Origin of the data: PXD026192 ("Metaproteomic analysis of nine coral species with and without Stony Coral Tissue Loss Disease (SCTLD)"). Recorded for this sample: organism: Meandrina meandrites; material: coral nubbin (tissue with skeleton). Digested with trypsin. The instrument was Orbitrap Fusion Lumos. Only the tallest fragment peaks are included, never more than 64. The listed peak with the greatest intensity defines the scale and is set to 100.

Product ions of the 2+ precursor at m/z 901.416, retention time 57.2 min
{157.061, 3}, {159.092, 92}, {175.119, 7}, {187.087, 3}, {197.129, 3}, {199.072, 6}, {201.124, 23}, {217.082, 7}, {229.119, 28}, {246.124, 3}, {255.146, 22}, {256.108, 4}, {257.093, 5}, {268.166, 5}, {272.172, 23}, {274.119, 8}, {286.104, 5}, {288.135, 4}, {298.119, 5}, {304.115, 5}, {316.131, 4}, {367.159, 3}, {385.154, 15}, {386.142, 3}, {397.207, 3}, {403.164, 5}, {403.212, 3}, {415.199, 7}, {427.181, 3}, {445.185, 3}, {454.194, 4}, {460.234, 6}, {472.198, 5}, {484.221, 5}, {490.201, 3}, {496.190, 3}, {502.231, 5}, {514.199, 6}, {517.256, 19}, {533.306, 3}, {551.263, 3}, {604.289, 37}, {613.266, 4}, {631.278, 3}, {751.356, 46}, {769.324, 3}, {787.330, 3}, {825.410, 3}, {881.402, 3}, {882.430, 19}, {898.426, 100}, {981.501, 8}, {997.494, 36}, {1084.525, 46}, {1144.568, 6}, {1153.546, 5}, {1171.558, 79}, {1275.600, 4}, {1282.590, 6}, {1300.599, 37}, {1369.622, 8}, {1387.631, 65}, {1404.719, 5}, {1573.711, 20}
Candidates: unassigned
Neutral mass: 1800.817 Da